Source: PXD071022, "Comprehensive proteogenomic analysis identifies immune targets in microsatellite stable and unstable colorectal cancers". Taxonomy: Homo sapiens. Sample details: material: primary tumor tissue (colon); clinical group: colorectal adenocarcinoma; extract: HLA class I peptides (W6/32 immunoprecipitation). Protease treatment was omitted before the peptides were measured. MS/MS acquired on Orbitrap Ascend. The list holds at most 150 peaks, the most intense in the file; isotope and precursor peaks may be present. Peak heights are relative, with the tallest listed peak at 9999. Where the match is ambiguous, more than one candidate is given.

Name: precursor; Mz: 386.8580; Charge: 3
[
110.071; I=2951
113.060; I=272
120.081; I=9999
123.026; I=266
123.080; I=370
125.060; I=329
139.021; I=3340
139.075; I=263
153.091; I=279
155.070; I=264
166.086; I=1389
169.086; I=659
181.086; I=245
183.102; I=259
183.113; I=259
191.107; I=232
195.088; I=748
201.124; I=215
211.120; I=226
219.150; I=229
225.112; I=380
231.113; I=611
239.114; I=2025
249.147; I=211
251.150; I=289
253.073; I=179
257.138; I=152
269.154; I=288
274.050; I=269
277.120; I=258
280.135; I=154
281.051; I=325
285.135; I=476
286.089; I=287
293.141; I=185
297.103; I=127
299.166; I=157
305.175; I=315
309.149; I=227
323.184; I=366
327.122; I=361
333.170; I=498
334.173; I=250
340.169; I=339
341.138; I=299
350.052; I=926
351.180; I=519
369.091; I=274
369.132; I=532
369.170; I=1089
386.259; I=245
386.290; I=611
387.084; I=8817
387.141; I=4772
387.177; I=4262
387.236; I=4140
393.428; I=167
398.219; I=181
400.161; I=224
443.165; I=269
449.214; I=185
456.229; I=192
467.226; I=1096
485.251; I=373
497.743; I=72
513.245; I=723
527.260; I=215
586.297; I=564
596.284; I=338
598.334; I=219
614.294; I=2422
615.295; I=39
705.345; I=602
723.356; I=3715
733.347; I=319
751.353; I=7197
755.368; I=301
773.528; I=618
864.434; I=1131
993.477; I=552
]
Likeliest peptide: THLDFHLEF - almost certain
Cleavages seen: 6 of 8
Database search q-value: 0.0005
Protein: Transmembrane 9 superfamily member 1 (TM9SF1, O15321)
Organism: Homo sapiens
Precursor neutral mass: 1157.552 Da
Peak assignments:
110.071: immonium H
120.081: immonium F
166.086: y1
211.120: a2
225.112: b4-H2O 2+
239.114: b2
251.150: internal HL
257.138: internal FH-CO
277.120: y2-H2O
285.135: internal FH
398.219: internal FHL
400.161: internal DFH
449.214: b4-H2O
467.226: b4
513.245: internal HLDF
527.260: y4-H2O
586.297: a5
596.284: b5-H2O
614.294: b5
615.295: b5 13C
723.356: a6
733.347: b6-H2O
751.353: b6
864.434: b7
993.477: b8